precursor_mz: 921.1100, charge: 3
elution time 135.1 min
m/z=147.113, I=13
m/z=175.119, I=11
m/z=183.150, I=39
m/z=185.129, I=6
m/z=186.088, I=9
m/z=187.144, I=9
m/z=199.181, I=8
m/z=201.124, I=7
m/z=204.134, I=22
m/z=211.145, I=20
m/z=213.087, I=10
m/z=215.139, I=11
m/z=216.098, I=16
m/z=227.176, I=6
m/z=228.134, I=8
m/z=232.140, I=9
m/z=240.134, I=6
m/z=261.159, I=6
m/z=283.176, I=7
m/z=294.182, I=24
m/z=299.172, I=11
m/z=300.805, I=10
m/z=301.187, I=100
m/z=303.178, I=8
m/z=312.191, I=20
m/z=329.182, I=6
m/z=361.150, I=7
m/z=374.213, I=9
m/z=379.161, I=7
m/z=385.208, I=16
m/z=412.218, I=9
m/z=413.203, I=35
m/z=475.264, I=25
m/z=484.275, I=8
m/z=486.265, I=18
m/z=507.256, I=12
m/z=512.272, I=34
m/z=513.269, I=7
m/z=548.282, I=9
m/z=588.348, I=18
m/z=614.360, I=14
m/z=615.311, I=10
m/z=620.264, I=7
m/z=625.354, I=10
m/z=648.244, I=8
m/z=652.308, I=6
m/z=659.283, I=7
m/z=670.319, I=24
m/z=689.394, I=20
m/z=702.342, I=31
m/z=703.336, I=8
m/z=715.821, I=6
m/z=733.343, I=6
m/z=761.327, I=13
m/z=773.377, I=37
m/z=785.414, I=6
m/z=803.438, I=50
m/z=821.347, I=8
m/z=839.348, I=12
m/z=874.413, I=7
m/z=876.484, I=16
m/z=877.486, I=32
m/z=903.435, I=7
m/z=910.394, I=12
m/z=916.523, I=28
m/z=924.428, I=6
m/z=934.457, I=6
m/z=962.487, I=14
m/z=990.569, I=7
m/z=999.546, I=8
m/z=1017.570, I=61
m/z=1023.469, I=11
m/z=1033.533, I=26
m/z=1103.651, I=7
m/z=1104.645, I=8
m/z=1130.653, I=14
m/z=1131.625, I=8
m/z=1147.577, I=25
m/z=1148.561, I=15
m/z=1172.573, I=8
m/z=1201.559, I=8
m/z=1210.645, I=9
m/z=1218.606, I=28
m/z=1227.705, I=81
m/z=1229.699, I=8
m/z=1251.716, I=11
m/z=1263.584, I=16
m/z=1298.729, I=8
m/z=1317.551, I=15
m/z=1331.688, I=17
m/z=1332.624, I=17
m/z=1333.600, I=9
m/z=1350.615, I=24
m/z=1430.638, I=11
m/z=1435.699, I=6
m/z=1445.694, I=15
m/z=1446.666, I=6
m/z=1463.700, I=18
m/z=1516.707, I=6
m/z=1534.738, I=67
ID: YSQKYPDFGC[+57.0215]ALLANLFASEGQPGK (confidence 90%)
Mods: carbamidomethylation on C10; Calculated mass: 2760.3218 Da; Precursor mass error: -4.9 ppm; Explained intensity: 29%; Backbone bonds with an ion: 15 of 24; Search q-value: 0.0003; Neutral mass: 2760.308 Da; Order not shown by the fragments: Y1-Q3, P6-A11, L16-F17, G21-Q22
Explained peaks: y1 147.113, y2 204.134, y3 301.187, y5 486.265, y6 615.311, y7 702.342, y8 773.377, y10 1033.533, y11 1147.577, y12 1218.606, y13 1331.688, b3 379.161, b4 507.256, b5 670.319, b11 1317.551, b11²⁺ 659.283, b12 1430.638, b12²⁺ 715.821, y3-H2O 283.176, y4-NH3 412.218, b3-H2O 361.150, b5-H2O 652.308, int. LAN 299.172, int. PDFGC[+57.0215]A 648.244

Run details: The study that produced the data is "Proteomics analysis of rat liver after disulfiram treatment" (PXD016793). The analysed material came from Rattus norvegicus. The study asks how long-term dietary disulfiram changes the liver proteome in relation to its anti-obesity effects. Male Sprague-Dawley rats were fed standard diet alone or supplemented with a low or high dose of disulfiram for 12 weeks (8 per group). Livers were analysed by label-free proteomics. Sample details: strain: Sprague-Dawley; material: liver; treatment: disulfiram; dose: 100 mg/kg body weight; medium: standard diet; time: 12 weeks. The protein sample was treated with trypsin for digestion. Acquisition: HCD on Q Exactive.